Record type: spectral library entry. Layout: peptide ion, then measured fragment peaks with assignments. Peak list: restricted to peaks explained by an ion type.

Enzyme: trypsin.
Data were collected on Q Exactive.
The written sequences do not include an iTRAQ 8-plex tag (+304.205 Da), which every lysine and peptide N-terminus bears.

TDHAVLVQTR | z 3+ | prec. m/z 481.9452
101.071	1	imm Q
110.072	100	imm H
143.119	2	internal-AV-CO
158.092	4	y1-NH3
171.113	1	internal-AV
175.119	12	y1
185.165	4	internal-VL-CO
209.103	2	internal-HA
213.160	6	internal-VL
228.135	2	internal-VQ
259.141	4	y2-NH3
276.166	2	y2
284.198	1	internal-AVL
320.669	8	b3-H2O^2
329.675	45	b3^2
365.193	19	b4^2
387.200	5	y3-NH3
404.224	6	y3
406.256	2	b1
414.727	6	b5^2
486.271	1	y4-NH3
503.293	15	y4
521.283	57	b2
616.377	24	y5
658.335	2	b3
715.447	21	y6
786.483	18	y7
Match probability: 99%

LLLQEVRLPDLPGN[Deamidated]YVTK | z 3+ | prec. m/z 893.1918
136.075	28	imm Y
270.107	11	internal-PGN[Deamidated]
305.208	33	tag ion
390.294	12	a1
418.291	100	b1
451.314	70	y1
531.374	42	b2
542.299	14	y7^2
552.360	31	y2
578.866	16	b7^2
644.462	20	b3
651.420	16	y3
741.449	64	b10^2
772.519	11	b4
797.992	12	b11^2
814.488	57	y4
889.003	14	y13^2
901.557	15	b5
932.541	37	b14^2
1014.068	6	b15^2
1083.588	17	y7
1130.635	14	y17^2
1196.666	17	y8
1481.878	25	b10
Match probability: 98%